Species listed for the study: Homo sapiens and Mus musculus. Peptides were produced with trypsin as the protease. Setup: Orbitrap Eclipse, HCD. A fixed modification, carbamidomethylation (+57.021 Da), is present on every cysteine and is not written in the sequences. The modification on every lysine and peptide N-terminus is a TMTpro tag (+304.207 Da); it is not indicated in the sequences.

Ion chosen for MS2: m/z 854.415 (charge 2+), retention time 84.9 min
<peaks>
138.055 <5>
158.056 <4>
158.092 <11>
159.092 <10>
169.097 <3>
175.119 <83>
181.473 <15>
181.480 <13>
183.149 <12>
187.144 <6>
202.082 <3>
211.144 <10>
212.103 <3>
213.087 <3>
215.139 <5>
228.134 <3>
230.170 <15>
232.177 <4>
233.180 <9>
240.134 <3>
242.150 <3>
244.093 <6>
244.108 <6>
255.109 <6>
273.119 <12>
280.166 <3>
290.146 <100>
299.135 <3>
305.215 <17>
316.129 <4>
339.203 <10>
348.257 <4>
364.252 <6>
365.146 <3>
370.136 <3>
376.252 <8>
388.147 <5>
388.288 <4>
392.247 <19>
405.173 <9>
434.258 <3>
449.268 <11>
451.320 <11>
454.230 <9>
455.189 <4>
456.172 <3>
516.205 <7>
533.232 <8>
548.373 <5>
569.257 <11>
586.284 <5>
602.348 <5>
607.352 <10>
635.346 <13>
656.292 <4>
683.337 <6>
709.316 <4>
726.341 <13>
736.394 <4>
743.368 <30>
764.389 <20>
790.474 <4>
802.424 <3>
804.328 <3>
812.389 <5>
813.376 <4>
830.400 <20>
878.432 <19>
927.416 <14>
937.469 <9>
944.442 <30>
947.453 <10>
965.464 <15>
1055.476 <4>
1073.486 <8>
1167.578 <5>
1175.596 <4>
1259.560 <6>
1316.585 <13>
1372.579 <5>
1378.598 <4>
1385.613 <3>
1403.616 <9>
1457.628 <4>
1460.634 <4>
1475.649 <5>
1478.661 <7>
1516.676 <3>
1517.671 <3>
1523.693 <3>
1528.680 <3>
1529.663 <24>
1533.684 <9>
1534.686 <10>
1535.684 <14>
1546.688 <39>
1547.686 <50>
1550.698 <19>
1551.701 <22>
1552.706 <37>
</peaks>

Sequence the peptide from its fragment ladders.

The uncharged mass of the precursor at m/z 854.415 (2+) is 1706.815 Da.

From the C-terminus, the y series, with water plus one proton (19.018) as its origin:
y1 175.119: +156.101 = R
y2 290.146: +115.027 = D
y3 405.173: +115.027 = D
y4 533.232: +128.059 = Q
y6 743.368: +210.136 = a mass that would fit L/I + P
y7 830.400: +87.032 = S
y8 944.442: +114.042 = N
y9 1073.486: +129.044 = E
y10 1259.560: +186.074 = W
y11 1316.585: +57.025 = G
How far from the last y ion to MH+? 391.24 = S with the terminal +304.21

b ladder from the N-terminus, baseline proton = 1.007:
b1 392.247: +391.240 = S with the terminal +304.21
b2 449.268: +57.021 = G
b3 635.346: +186.078 = W
b4 764.389: +129.043 = E
b5 878.432: +114.043 = N
b6 965.464: +87.032 = S
b8 1175.596: +210.132 = a mass that would fit L/I + P

These steps get as far as SGWENS[210.132 Da]QDDR, leaving the gaps open.

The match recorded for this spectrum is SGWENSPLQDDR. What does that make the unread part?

PL accounts for the 210.132 gap (calc. 210.137).
Total: 1706.818 Da calculated, 1706.815 Da from the precursor.

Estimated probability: 0.99
Ion assignments:
y1-NH3 158.092
immonium W 159.092
y1 175.119
int. PL-CO 183.149
int. NS 202.082
int. PL 211.144
int. LQ 242.150
int. EN 244.093
int. GW 244.108
y2-NH3 273.119
y2 290.146
int. NSP 299.135
whole tag 305.215
int. WE 316.129
int. PLQ 339.203
a1 364.252
y3-NH3 388.147
b1 392.247
y3 405.173
b2 449.268
int. PLQD 454.230
y4-NH3 516.205
y4 533.232
int. PLQDD 569.257
a3 607.352
b3 635.346
y6-NH3 726.341
a4 736.394
y6 743.368
b4 764.389
y7-H2O 812.389
y7-NH3 813.376
y7 830.400
b5 878.432
y8-NH3 927.416
a6 937.469
y8 944.442
b6-H2O 947.453
b6 965.464
y9-H2O 1055.476
y9 1073.486
b8 1175.596
y10 1259.560
y11 1316.585
b11-NH3 1516.676
b11-NH3 isotope 1517.671